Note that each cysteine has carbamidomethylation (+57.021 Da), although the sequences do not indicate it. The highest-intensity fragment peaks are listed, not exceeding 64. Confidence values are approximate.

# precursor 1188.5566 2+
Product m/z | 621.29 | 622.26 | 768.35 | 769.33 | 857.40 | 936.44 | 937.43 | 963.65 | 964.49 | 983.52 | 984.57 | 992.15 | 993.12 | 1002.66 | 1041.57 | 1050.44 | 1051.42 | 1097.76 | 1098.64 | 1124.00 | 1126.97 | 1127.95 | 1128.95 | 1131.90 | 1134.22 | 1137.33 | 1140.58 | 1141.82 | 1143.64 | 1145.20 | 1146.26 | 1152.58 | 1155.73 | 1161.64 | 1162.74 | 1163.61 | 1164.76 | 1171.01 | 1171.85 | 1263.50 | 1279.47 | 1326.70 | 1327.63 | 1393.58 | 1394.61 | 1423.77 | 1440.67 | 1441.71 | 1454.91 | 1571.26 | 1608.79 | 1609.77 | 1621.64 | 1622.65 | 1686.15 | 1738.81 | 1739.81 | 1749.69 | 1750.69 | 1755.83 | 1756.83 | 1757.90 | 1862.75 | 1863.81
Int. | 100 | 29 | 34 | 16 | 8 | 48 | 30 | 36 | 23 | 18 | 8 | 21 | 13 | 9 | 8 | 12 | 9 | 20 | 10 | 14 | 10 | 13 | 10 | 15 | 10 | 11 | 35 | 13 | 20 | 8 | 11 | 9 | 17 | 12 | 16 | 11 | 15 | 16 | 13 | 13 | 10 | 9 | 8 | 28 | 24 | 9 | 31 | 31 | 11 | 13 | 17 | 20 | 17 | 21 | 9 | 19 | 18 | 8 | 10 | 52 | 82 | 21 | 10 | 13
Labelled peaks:
- y5, 621.29
- b16, 1755.83
- y8, 936.44
- y6, 768.35
- b13, 1440.67
- b13 iso1, 1441.71
- y8 iso1, 937.43
- y5 iso1, 622.26
- y12, 1393.58
- y12 iso1, 1394.61
- y14 iso1, 1622.65
- b15 iso1, 1609.77
- b16-NH3, 1738.81
- b9, 983.52
- b16-NH3 iso1, 1739.81
- b15, 1608.79
- y14, 1621.64
- y6 iso1, 769.33
- y16 iso1, 1863.81
- y9, 1050.44
- y11, 1279.47
- y16, 1862.75
- y15 iso1, 1750.69
- b13-NH3, 1423.77
- b12, 1326.70
- y9 iso1, 1051.42
- b9 iso1, 984.57
- b12 iso1, 1327.63
- y15, 1749.69
Sequence: SVEVVIQDINDNNPAFPTQEM(+15.99)
Assignment confidence: 0.98
Elemental formula: C101H158N26O38S | Precursor mass error: +1.5 ppm | Share of listed intensity explained: 54% | Bond coverage: 9 of 20 | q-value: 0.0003 | Source protein: Protocadherin gamma-C3 (PCDHGC3, Q9UN70) | Measured neutral mass: 2375.099 Da | Order taken from the database: S1-V5, D8-I9, D11-N12, P14-A15, P17-M21

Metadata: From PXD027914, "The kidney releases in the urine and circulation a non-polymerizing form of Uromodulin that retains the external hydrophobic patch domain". The sample under study is from Homo sapiens. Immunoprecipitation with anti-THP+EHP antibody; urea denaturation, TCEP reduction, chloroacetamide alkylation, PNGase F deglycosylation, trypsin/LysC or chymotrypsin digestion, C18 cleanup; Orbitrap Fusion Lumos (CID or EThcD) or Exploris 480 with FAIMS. Sample details: method: Orbitrap Fusion Lumos, chymotrypsin digest, CID. Peptides were produced with chymotrypsin as the protease. Ions fragmented via CID. Fragment tolerance: 0.5 m/z.